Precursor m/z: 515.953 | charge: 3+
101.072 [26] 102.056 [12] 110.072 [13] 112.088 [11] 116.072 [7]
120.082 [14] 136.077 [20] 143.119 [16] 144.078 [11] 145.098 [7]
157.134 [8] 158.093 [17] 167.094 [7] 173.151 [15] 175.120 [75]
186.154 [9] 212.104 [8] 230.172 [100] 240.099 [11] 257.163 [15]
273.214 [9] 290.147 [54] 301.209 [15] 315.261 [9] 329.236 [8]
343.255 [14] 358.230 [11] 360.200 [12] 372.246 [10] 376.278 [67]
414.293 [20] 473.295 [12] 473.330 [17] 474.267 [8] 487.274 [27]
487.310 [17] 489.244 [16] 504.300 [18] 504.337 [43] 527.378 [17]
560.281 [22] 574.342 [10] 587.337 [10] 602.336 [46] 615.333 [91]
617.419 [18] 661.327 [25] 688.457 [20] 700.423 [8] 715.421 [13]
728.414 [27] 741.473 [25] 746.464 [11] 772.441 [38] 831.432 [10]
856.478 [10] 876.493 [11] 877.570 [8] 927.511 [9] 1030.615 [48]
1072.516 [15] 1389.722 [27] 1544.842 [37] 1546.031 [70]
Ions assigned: {"y1": 175.12, "y3": 360.20, "y4": 489.24, "y5": 560.28, "y6": 661.33, "y8": 831.43, "b1": 301.21, "b2": 372.25, "b3": 473.30, "b4": 602.34, "b5": 715.42, "b6": 772.44, "y1-NH3": 158.09, "a1": 273.21, "a4": 574.34, "imm(Q)": 101.07, "imm(E)": 102.06, "imm(R-NH3)": 112.09, "intact tag": 230.17}
Putative peptide: (+229.16)-AATELGLTAEQGR (99%)
Mods: a TMT 6/10/11-plex tag on the N-terminus
Molecular formula: C62[13C]4H113N18[15N]O23
Theoretical neutral mass: 1544.8361 Da
Bond coverage: 11 of 12
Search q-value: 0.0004
Precursor neutral mass: 1544.837 Da
Stretches of unproven order: Q11-G12

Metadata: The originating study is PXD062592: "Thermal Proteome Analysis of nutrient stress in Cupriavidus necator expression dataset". This one is from Cupriavidus necator H16. Sample details: strain: H16; material: cells. Protease used: trypsin. Recorded on Q Exactive. Where isotope peaks gave a fragment's charge, it was converted to its singly charged m/z.